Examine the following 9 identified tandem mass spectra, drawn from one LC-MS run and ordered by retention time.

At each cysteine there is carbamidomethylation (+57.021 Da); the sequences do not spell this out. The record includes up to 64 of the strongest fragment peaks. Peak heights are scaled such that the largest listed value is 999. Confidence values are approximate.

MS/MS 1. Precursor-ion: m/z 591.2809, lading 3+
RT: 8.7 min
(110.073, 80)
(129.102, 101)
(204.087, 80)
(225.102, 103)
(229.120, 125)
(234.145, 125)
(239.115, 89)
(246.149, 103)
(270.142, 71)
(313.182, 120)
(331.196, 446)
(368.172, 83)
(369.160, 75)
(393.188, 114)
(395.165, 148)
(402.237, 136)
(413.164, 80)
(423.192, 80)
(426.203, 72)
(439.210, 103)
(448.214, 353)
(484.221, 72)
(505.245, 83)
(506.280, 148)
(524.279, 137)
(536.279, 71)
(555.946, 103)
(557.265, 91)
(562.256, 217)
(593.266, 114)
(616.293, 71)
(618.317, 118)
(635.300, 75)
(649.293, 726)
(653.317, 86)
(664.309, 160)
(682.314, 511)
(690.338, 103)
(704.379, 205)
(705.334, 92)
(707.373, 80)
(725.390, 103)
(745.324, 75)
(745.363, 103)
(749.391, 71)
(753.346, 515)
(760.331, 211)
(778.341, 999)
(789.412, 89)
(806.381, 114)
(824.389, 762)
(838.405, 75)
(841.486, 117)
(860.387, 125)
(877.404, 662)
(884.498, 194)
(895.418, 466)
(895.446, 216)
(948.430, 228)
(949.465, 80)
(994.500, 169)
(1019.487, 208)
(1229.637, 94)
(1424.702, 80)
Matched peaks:
mz,ion
234.145,y2 +SK
331.196,y3 +P
402.237,y4 +A
562.256,y5 +C
649.293,y6 +S
778.341,y7 +E
877.404,y8 +V
439.210,y8 2+
948.430,y9 +A
1019.487,y10 +A
225.102,b2 +SH
682.314,b7
753.346,b8 +A
824.389,b9 +A
895.418,b10 +A
448.214,b10 2+
994.500,b11 +V
129.102,y1-H2O
313.182,y3-H2O
760.331,y7-H2O
860.387,y8-NH3
395.165,b4-H2O
593.266,b6-H2O
664.309,b7-H2O
368.172,b8-H2O 2+
806.381,b9-H2O
229.120,int. VE
270.142,int. PTA
110.073,imm. H
Peptide: SHSTPTAAAAVESCAPSK
Posterior probability: 0.99
Mods: only the fixed ones

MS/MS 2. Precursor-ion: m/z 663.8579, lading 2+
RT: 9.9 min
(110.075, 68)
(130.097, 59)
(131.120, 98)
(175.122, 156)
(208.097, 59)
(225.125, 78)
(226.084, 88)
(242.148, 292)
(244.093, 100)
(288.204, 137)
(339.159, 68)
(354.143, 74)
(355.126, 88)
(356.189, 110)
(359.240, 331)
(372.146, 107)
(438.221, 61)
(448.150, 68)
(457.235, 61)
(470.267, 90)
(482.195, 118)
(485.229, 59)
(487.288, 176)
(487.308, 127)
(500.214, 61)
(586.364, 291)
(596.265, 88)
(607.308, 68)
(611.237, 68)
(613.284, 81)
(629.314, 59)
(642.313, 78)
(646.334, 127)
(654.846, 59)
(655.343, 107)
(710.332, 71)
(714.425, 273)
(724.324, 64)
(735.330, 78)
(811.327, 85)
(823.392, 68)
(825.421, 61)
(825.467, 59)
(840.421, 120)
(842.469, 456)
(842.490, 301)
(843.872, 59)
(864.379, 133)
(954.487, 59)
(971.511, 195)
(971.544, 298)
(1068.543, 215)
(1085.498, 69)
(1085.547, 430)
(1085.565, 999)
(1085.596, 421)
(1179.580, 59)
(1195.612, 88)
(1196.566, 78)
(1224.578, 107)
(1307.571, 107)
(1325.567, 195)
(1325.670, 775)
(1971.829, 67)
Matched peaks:
mz,ion
175.122,y1 +R
288.204,y2 +L
359.240,y3 +A
487.308,y4 +Q
586.364,y5 +V
714.425,y6 +Q
842.490,y7 +Q
971.511,y8 +E
1085.565,y9 +N
607.308,y10 2+ +Q
242.148,b2 +IQ
356.189,b3 +N
485.229,b4 +E
613.284,b5 +Q
840.421,b7 +QV
470.267,y4-NH3
825.467,y7-NH3
954.487,y8-NH3
1068.543,y9-NH3
1195.612,y10-H2O
225.125,b2-NH3
596.265,b5-NH3
724.324,b6-NH3
823.392,b7-NH3
654.846,p-H2O 2+
655.343,p-NH3 2+
226.084,int. NE-H2O
244.093,int. NE
Peptide: IQNEQQVQALR
Posterior probability: 0.99
Mods: none

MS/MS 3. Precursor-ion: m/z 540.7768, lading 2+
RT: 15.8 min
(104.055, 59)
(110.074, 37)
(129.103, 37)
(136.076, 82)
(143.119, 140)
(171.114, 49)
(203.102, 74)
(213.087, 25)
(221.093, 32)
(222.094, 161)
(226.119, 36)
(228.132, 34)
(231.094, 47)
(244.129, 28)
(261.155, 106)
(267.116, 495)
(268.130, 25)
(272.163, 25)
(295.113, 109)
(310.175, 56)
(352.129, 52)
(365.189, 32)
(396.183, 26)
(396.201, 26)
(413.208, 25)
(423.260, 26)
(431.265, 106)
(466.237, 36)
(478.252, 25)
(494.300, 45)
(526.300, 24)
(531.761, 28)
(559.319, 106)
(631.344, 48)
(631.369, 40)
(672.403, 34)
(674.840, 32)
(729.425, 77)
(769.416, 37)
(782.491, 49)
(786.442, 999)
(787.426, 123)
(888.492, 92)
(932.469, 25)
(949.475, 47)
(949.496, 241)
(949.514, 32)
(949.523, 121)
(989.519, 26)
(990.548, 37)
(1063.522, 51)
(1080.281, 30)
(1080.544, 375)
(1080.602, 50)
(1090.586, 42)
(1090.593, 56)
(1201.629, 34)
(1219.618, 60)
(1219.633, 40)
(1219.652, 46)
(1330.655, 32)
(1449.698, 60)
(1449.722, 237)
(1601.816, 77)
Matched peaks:
mz,ion
261.155,y2 +NK
431.265,y4 +GL
559.319,y5 +Q
672.403,y6 +L
729.425,y7 +G
786.442,y8 +G
949.514,y9 +Y
295.113,b2 +MY
352.129,b3 +G
129.103,y1-H2O
244.129,y2-NH3
769.416,y8-NH3
932.469,y9-NH3
267.116,a2
1080.544,p
143.119,int. GL-CO
171.114,int. GL
221.093,int. YG
228.132,int. LN
104.055,imm. M
136.076,imm. Y
Peptide: MYGGLQGLNK
Posterior probability: 0.99
Mods: none

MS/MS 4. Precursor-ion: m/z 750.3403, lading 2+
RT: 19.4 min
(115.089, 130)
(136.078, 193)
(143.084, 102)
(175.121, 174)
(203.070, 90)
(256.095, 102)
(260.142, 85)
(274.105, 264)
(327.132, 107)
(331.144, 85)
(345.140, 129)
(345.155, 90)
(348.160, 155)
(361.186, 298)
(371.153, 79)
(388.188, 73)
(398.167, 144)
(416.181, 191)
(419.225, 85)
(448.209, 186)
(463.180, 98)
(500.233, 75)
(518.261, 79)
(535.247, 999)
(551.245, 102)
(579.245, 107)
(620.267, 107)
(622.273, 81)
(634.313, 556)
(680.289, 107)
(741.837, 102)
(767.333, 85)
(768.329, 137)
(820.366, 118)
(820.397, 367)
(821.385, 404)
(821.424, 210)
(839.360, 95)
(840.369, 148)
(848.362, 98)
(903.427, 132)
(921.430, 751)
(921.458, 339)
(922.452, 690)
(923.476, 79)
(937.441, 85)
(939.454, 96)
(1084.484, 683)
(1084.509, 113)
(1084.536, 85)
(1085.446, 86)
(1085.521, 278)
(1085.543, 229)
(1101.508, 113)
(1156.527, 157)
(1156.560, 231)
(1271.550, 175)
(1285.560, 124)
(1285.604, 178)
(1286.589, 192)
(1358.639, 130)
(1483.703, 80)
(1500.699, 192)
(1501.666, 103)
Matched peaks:
mz,ion
175.121,y1 +R
361.186,y3 +GE
448.209,y4 +S
535.247,y5 +S
634.313,y6 +V
820.397,y7 +W
921.430,y8 +T
1084.509,y9 +Y
143.084,b2 +AA
345.140,b4 +SD
416.181,b5 +A
579.245,b6 +Y
680.289,b7 +T
903.427,y8-H2O
327.132,b4-H2O
398.167,b5-H2O
848.362,b8-H2O
551.245,a6
741.837,p-NH3 2+
256.095,int. ASD-H2O
274.105,int. ASD
136.078,imm. Y
Peptide: AASDAYTWVSSGER
Posterior probability: 0.99
Mods: none

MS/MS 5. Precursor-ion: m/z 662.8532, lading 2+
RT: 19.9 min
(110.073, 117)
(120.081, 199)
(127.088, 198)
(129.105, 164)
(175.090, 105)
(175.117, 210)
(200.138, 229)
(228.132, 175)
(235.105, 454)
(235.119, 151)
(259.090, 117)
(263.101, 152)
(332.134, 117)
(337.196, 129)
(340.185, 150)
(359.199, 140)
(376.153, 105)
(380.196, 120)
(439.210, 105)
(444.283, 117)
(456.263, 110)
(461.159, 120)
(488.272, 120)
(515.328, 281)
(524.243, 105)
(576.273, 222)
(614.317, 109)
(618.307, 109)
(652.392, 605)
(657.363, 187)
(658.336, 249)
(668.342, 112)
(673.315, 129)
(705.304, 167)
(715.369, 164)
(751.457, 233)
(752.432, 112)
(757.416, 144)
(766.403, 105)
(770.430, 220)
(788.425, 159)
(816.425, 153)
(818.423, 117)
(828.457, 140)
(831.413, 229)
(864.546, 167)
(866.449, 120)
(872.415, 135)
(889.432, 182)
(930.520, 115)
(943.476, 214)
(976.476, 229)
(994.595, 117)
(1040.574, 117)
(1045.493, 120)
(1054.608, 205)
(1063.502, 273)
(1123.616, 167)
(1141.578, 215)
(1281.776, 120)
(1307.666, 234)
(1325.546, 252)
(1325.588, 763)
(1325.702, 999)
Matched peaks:
mz,ion
175.117,y1 +R
515.328,y5
652.392,y6 +H
751.457,y7 +V
864.546,y8 +L
332.134,b3 +AME
673.315,b6 +ELV
175.090,a2
110.073,imm. H
Peptide: AMEELVHAGLVR
Posterior probability: 0.99
Mods: none

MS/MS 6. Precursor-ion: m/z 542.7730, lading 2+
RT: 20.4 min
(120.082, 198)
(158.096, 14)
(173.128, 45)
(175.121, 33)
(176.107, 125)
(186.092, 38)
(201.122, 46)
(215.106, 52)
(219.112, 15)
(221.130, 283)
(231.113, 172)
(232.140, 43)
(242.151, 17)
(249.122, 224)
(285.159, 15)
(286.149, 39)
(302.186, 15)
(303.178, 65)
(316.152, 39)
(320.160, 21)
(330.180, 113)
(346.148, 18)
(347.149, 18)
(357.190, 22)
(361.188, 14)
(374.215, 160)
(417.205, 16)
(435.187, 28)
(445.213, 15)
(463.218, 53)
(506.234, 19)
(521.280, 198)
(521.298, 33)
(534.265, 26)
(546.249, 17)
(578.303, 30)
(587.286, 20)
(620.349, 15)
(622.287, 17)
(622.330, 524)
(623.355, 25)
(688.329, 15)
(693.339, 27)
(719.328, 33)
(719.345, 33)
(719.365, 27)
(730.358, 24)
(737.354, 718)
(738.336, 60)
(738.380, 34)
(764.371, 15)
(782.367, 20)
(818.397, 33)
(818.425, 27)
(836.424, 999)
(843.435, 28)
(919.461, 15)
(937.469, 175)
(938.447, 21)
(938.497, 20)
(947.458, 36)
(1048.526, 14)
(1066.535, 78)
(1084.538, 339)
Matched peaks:
mz,ion
175.121,y1 +R
232.140,y2 +G
303.178,y3 +A
374.215,y4 +A
521.280,y5 +F
622.330,y6 +T
737.354,y7 +D
836.424,y8 +V
937.469,y9 +T
249.122,b2 +FT
463.218,b4 +VD
782.367,b7 +TFA
286.149,y3-NH3
357.190,y4-NH3
719.345,y7-H2O
818.425,y8-H2O
919.461,y9-H2O
231.113,b2-H2O
330.180,b3-H2O
445.213,b4-H2O
546.249,b5-H2O
764.371,b7-H2O
221.130,a2
534.265,p-NH3 2+
1084.538,p
173.128,int. TV-CO
201.122,int. TV
219.112,int. FA
316.152,int. TVD
320.160,int. TFA
435.187,int. DTFA
120.082,imm. F
Peptide: FTVDTFAAGR
Posterior probability: 0.99
Mods: none

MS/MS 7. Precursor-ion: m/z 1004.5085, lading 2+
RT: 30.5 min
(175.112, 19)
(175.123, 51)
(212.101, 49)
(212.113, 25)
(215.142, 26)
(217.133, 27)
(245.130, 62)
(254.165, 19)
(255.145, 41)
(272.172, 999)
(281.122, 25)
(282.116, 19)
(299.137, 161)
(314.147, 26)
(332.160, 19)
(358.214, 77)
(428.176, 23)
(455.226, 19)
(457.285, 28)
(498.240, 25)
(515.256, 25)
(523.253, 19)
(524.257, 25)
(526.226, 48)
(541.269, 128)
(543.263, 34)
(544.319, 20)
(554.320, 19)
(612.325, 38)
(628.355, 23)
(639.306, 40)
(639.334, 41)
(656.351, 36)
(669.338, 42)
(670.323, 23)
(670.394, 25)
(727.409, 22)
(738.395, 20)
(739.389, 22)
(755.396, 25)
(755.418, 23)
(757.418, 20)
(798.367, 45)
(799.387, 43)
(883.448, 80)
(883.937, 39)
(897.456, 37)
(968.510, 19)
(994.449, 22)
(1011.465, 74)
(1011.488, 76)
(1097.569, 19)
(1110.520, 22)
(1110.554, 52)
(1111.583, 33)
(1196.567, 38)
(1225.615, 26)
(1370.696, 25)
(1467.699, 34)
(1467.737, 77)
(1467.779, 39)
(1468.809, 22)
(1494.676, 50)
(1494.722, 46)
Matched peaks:
mz,ion
272.172,y2 +PR
669.338,y7
798.367,y8 +E
897.456,y9 +V
1011.488,y10 +N
1110.554,y11 +V
612.325,y12 2+ +L
1370.696,y13 +F
1467.779,y14 +P
883.448,y17 2+ +PNS
541.269,b5
1111.583,b10
1467.737,b14
255.145,y2-NH3
524.257,y5-NH3
994.449,y10-NH3
523.253,b5-H2O
215.142,a2
212.101,int. PN
217.133,int. PF-CO
245.130,int. PF
299.137,int. PNS
332.160,int. SPF
358.214,int. PFL
457.285,int. PFLV
670.394,int. PFLVNV
Peptide: EIPNSPFLVNVEGAPGDPR
Posterior probability: 0.99
Mods: none

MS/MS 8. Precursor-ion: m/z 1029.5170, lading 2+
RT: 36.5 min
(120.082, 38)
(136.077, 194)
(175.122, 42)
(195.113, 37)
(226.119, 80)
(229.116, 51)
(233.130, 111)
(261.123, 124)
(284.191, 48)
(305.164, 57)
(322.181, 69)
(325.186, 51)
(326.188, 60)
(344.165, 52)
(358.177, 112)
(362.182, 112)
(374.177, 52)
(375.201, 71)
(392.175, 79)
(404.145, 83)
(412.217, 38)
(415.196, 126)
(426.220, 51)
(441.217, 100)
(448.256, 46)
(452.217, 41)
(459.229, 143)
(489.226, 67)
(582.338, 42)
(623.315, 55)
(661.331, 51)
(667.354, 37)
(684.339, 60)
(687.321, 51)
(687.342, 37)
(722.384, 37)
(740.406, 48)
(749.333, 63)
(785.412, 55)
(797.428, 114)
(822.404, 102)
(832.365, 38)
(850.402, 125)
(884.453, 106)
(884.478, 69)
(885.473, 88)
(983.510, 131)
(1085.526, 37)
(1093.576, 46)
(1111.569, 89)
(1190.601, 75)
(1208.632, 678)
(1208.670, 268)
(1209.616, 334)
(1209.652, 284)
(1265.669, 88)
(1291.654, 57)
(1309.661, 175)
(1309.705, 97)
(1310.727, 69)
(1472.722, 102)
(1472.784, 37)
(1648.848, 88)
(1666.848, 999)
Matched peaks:
mz,ion
175.122,y1 +R
322.181,y2 +F
582.338,y4 +LF
740.406,y6 +GT
797.428,y7 +G
884.453,y8 +S
983.510,y9 +V
1111.569,y10 +Q
1208.632,y11 +P
1309.705,y12 +T
1472.722,y13 +Y
785.412,y14 2+ +P
1666.848,y15 +P
229.116,b2 +LD
392.175,b3 +Y
489.226,b4 +P
749.333,b6 +PY
850.402,b7 +T
305.164,y2-NH3
722.384,y6-H2O
1093.576,y10-H2O
1190.601,y11-H2O
1291.654,y12-H2O
1648.848,y15-H2O
374.177,b3-H2O
832.365,b7-H2O
195.113,int. PP
226.119,int. PQ
261.123,int. YP
325.186,int. PQV
412.217,int. PQVS
120.082,imm. F
136.077,imm. Y
Peptide: LDYPPYTPQVSGGTLFFR
Posterior probability: 0.99
Mods: none

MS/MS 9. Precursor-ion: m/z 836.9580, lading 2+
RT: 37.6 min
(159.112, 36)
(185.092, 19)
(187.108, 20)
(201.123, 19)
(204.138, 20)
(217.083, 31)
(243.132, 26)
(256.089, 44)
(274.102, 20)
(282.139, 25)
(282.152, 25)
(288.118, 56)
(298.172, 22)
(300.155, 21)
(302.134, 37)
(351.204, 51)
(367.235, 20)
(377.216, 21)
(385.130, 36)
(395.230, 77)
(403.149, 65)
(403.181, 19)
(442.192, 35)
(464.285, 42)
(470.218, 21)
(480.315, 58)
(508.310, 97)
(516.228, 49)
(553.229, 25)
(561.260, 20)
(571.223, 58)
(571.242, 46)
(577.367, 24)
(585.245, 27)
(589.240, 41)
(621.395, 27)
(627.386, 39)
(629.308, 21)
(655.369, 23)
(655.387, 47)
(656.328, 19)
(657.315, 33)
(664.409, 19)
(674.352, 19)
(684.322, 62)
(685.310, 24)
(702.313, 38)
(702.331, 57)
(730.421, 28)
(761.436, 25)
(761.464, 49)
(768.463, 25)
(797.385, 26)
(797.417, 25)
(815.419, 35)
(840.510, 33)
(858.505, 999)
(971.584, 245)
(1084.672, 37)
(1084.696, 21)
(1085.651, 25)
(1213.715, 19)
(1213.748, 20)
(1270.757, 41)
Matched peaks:
mz,ion
204.138,y2 +GK
351.204,y3 +F
464.285,y4 +L
577.367,y5 +L
664.409,y6 +S
761.464,y7 +P
858.505,y8 +P
971.584,y9 +I
1084.672,y10 +I
1213.715,y11 +E
1270.757,y12 +G
187.108,b2 +SV
302.134,b3 +D
403.181,b4 +T
589.240,b6 +GE
702.331,b7 +I
815.419,b8 +I
840.510,y8-H2O
442.192,b5-H2O
571.242,b6-H2O
684.322,b7-H2O
797.417,b8-H2O
159.112,a2
185.092,int. PS
201.123,int. SL
217.083,int. DT
243.132,int. EI
274.102,int. DTG
288.118,int. TGE
300.155,int. GEI
395.230,int. IPPS
508.310,int. PPSLL
Peptide: SVDTGEIIPPSLLFGK
Posterior probability: 0.99
Mods: none

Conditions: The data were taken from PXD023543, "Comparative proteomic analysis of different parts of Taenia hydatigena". The biological source of the sample is Taenia hydatigena. Cyst parts ground in liquid nitrogen with protease inhibitors, centrifuged, filtered; SDS-PAGE, gel bands in-gel digested; nanoLC-MS/MS on LTQ Orbitrap Velos, DDA top 8, HCD; Mascot search against Taenia solium database, iBAQ label-free quantification. Proteolysis was carried out with trypsin.